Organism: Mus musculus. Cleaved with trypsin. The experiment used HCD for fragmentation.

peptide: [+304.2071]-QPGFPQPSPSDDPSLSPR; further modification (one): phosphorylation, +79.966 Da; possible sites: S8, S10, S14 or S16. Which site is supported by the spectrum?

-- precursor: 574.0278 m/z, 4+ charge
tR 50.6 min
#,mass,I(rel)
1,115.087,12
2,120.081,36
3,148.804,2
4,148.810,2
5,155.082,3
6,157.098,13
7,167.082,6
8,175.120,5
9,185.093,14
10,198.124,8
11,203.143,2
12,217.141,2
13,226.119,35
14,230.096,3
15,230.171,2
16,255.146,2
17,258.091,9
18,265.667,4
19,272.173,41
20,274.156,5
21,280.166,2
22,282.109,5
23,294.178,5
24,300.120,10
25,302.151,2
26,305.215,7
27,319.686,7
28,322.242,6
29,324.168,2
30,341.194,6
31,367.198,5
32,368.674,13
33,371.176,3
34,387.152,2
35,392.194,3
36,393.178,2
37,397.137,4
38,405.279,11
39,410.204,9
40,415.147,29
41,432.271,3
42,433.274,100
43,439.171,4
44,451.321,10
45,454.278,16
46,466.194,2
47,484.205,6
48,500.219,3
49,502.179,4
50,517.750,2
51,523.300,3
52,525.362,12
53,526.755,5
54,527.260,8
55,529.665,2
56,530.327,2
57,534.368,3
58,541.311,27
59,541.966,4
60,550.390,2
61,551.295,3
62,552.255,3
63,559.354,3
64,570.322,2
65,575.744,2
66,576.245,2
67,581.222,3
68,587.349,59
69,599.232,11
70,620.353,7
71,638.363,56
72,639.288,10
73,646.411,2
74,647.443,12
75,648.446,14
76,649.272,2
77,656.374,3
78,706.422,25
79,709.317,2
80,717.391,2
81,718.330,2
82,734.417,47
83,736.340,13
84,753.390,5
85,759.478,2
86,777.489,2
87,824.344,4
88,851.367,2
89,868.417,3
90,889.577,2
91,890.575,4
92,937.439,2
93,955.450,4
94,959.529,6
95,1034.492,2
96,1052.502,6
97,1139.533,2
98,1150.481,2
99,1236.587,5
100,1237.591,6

Ion evidence (y3+ at 439.171 and y4+ at 552.255) fits S16, not S14. y6++ at 368.674, y5+ at 639.288 and y6+ at 736.340 can be matched with the modification on S16, but not with it on S10. Modification at S16 explains y6++ at 368.674, y5+ at 639.288 and y6+ at 736.340; modification at S8 does not. The site is S16, and the peptide is written [+304.2071]-QPGFPQPSPSDDPSLS[+79.9663]PR.

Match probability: 99%
Ions assigned: 120.081 is imm. F, 155.082 is int(PG), 157.098 is int(PS-CO), 167.082 is int(PS-H2O), 175.120 is y1+, 185.093 is int(PS), 198.124 is int(PQ-CO), 226.119 is int(PQ), 255.146 is y2-NH3+, 272.173 is y2+, 282.109 is int(PSD-H2O), 300.120 is int(PSD), 302.151 is int(PGF), 305.215 is tag ion, 319.686 is y6-H3PO4++, 341.194 is y3-H3PO4+, 368.674 is y6++, 387.152 is int(SPSD), 405.279 is a1+, 410.204 is int(PQPS), 415.147 is int(PSDD), 433.274 is b1+, 439.171 is y3+, 454.278 is y4-H3PO4+, 484.205 is int(PSPSD), 526.755 is y10-H3PO4++, 527.260 is int(PGFPQ), 530.327 is b2+, 541.311 is y5-H3PO4+, 552.255 is y4+, 559.354 is a3+, 570.322 is b3-NH3+, 575.744 is y10++, 576.245 is y10++ 13C, 587.349 is b3+, 599.232 is int(PSPSDD), 638.363 is y6-H3PO4+, 639.288 is y5+, 706.422 is a4+, 717.391 is b4-NH3+, 718.330 is y6-H2O+, 734.417 is b4+, 736.340 is y6+, 753.390 is y7-H3PO4+, 851.367 is y7+, 868.417 is y8-H3PO4+, 955.450 is y9-H3PO4+, 959.529 is b6+, 1052.502 is y10-H3PO4+, 1139.533 is y11-H3PO4+, 1150.481 is y10+, 1236.587 is y12-H3PO4+, 1237.591 is y12-H3PO4+ 13C